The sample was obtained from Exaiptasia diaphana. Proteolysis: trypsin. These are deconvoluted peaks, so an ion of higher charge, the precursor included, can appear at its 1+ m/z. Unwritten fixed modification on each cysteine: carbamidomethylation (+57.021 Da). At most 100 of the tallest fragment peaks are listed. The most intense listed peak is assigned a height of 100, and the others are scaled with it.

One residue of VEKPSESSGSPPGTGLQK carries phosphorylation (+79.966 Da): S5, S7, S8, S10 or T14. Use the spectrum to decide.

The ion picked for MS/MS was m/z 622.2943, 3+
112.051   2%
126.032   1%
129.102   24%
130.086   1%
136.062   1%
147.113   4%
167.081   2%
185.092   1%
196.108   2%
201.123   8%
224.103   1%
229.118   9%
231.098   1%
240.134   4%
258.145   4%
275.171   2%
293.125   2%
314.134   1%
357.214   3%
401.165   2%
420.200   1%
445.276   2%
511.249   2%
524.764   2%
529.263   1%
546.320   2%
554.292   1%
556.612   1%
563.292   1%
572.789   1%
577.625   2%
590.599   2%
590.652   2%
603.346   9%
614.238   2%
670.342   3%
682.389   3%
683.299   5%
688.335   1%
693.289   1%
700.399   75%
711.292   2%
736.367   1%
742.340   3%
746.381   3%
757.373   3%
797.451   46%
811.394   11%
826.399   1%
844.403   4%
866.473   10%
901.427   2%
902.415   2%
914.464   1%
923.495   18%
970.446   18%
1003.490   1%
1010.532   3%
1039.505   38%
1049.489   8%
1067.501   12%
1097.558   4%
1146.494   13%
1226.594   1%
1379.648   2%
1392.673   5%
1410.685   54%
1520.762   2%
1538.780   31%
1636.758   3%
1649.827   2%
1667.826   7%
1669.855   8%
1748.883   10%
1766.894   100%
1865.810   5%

The location is S10: VEKPSESSGS[Phospho]PPGTGLQK. Fits S10, not S8: b8 at 844.403 and b9 at 901.427. Compatible with b7 at 757.373, b8 at 844.403 and b9 at 901.427: S10. Not compatible: S7. S10 fits y6 at 603.346, y7 at 700.399 and y8 at 797.451; the alternative, T14, fails to.

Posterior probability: 0.99
Ion assignments:
y1	147.113
y2	275.171
y4	445.276
y5	546.320
y6	603.346
y7	700.399
y8	797.451
y16	1636.758
b2	229.118
b3	357.214
b6	670.342
b7	757.373
b8	844.403
b9	901.427
y1-H2O	129.102
y1-NH3	130.086
y2-NH3	258.145
y7-H2O	682.389
y9-H3PO4	866.473
y10-H3PO4	923.495
y11-H3PO4	1010.532
y12-H3PO4	1097.558
y13-H3PO4	1226.594
y15-H3PO4	1410.685
y16-H3PO4	1538.780
y17-H3PO4	1667.826
b8-H2O	826.399
b10-H3PO4	970.446
b11-H3PO4	1067.501
b15-H3PO4	1379.648
a2	201.123
int. PS-H2O	167.081
int. PS	185.092
int. PSE	314.134
int. PSES	401.165
int. PGTGLQ	554.292
b9 M+1	902.415